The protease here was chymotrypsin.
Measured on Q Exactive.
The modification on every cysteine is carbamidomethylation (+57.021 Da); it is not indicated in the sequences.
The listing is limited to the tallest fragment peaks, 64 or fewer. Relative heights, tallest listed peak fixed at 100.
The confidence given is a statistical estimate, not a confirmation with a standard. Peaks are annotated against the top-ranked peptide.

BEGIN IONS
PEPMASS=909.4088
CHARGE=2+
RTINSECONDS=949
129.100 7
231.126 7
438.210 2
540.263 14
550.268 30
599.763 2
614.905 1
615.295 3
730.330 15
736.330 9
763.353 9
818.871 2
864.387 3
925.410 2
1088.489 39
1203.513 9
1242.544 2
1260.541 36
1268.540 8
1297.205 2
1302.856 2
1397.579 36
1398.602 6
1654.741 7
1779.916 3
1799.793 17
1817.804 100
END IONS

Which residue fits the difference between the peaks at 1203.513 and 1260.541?
The difference is 57.028, which corresponds to glycine (G), residue mass 57.021.

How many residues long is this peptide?
It has 15 residues.

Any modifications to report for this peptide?
Affirmative: deamidation on N6.

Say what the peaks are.
ion	m/z
y4	550.268
y6	736.330
y7	864.387
y9	1088.489
y10	1203.513
y11	1260.541
y12	1397.579
y13^2	763.353
y14	1654.741
b5	615.295
b6	730.330
b11	1268.540
b14^2	818.871
y11-H2O	1242.544
b4-H2O	540.263
prec	1817.804

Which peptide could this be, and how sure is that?
YEKHGN[Deamidated]SHQGEPRDY, almost certain

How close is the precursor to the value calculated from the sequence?
Since the calculated m/z is 909.3955, the error works out to +14.6 ppm.

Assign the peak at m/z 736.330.
For m/z 736.330, the assignment is y6: the last 6 residues (GEPRDY), charge 1+.

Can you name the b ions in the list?
b5, b6, b11 and b14.